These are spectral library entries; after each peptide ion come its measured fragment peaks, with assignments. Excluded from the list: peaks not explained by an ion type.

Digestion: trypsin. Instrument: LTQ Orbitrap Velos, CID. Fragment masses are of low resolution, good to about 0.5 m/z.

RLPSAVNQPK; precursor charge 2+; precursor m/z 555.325
226.08	11	y2-18
244.12	29	y2
270.20	4	b2
354.19	6	y3-18
355.18	11	y3-17
454.37	9	b4
469.13	3	y4-17
486.24	6	y4
525.26	17	b5
526.29	4	b5 13C
624.34	32	b6
625.30	9	b6 13C
738.38	25	b7
739.37	11	b7 13C
838.41	20	a8
840.37	14	y8
841.42	4	y8 13C
849.36	7	b8-17
850.34	4	b8-17 13C
866.44	100	b8
867.37	38	b8 13C
953.46	6	y9
954.54	3	y9 13C
How sure: 99%

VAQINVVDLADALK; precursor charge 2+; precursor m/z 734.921
299.12	13	b3
412.24	7	b4
446.27	11	y4
517.30	12	y5
526.30	9	b5
608.37	16	b6-17
625.33	32	b6
630.39	11	y6
641.02	30	y12-18^2
649.81	22	y12^2
707.49	11	b7-17
724.50	10	b7
745.48	28	y7
844.51	100	y8
845.49	24	y8 13C
943.57	27	y9
944.56	11	y9 13C
1023.60	12	b10
1057.61	65	y10
1058.61	21	y10 13C
1170.66	27	y11
1171.68	10	y11 13C
How sure: 99%

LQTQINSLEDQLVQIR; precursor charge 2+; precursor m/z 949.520
416.23	78	y3
515.32	56	y4
584.27	18	b5
628.43	44	y5
756.44	43	y6
757.56	16	y6 13C
829.12	44	y14^2
871.51	55	y7
872.50	23	y7 13C
881.47	17	b8-17
884.10	14	y15-18^2
898.46	16	b8
1000.54	87	y8
1001.52	29	y8 13C
1113.70	41	y9
1114.80	27	y9 13C
1142.56	17	b10
1200.58	56	y10
1201.65	32	y10 13C
1297.67	14	y11-17
1314.67	100	y11
1315.64	58	y11 13C
1366.67	15	b12-17
1383.73	17	b12
1427.81	35	y12
1428.72	20	y12 13C
1464.80	17	b13-18
1482.76	40	b13
1483.80	29	b13 13C
1656.92	15	y14
1723.86	23	b15
1724.83	17	b15 13C
How sure: 99%

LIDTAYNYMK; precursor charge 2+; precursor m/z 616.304
199.09	12	a2
227.07	10	b2
342.13	6	b3
441.16	2	y3
443.20	4	b4
496.18	5	b5-18
514.19	11	b5
555.17	8	y4
607.20	39	prec-18^2
677.35	2	b6
718.27	41	y5
719.35	2	y5 13C
789.31	17	y6
890.35	16	y7
954.42	2	b8
987.35	13	y8-18
1005.35	100	y8
1006.45	6	y8 13C
1118.48	4	y9
How sure: 99%

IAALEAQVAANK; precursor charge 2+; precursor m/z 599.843
185.02	12	b2
256.08	25	b3
261.12	12	y2
332.18	34	y3
341.21	14	a4
369.21	13	b4
385.17	11	y4-18
403.20	47	y4
470.23	9	a5
498.32	25	b5
502.28	25	y5
507.79	18	y10^2
569.20	20	b6
590.90	32	prec-18^2
630.35	32	y6
683.35	11	y7-18
697.36	21	b7
701.36	80	y7
702.35	16	y7 13C
796.44	35	b8
830.41	100	y8
831.38	18	y8 13C
867.45	56	b9
868.43	13	b9 13C
938.44	28	b10
943.48	35	y9
944.55	9	y9 13C
1014.52	61	y10
1015.45	12	y10 13C
1052.53	10	b11
1085.52	10	y11
How sure: 99%

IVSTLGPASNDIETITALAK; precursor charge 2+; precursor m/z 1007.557
503.27	11	y5
514.33	9	b5
717.36	9	y7
722.59	13	y14^2
751.02	30	y15^2
798.32	15	a9
807.60	27	y16^2
846.55	10	y8
901.67	29	y18^2
959.52	11	y9
1188.55	24	y11
1189.61	12	y11 13C
1275.69	25	y12
1276.65	13	y12 13C
1443.70	80	y14
1444.71	59	y14 13C
1500.71	100	y15
1501.73	57	y15 13C
1613.83	9	y16
How sure: 99%